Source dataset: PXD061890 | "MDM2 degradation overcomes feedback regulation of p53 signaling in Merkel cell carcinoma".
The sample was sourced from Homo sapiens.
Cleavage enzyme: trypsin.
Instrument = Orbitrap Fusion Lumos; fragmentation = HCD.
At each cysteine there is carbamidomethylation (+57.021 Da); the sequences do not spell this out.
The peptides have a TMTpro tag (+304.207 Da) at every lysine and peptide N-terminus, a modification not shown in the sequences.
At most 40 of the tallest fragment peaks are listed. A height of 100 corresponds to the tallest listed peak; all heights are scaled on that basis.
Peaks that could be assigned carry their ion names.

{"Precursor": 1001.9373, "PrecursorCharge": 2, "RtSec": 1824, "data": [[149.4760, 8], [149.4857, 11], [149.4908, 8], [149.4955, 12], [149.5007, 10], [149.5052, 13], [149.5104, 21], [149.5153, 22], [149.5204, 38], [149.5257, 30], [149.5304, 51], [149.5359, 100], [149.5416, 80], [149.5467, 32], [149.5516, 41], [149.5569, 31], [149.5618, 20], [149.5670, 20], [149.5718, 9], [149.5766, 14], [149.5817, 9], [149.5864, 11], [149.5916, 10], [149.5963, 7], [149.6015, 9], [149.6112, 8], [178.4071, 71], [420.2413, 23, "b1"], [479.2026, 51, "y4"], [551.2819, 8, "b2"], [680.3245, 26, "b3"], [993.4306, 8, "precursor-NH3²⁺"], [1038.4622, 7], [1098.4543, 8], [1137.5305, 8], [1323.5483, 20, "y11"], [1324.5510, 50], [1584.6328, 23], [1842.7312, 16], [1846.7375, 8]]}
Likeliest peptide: DMEPEMVCIDSCGR
Estimated probability: 90%
Theoretical neutral mass: 2001.8589 Da; Precursor error: +0.6 ppm; Intensity explained: 14%; Cleavages seen: 4 of 13; Protein match: Exosome complex component RRP40 (EXOSC3, Q9NQT5); Location: 173-186; Taxon: Homo sapiens